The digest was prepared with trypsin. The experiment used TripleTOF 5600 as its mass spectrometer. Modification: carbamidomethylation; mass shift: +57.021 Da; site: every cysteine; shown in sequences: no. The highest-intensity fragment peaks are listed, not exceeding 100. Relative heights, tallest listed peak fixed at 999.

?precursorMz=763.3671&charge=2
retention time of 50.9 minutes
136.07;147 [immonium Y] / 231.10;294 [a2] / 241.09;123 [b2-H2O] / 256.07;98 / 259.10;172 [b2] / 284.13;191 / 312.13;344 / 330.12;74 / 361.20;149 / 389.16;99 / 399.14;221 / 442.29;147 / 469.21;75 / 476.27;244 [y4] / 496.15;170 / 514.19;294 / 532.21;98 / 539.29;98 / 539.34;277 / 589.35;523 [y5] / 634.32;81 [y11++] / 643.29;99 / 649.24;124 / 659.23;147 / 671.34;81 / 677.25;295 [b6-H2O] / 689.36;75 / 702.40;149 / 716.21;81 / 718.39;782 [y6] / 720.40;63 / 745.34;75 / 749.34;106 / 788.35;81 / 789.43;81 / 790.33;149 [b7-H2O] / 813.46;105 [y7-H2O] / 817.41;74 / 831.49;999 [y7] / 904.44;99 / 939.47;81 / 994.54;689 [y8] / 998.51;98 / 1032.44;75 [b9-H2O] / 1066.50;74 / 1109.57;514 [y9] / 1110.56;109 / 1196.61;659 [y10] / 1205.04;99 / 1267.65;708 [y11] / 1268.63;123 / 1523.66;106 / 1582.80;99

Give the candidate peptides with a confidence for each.
EEASDYLELDTIK (very high, 99%)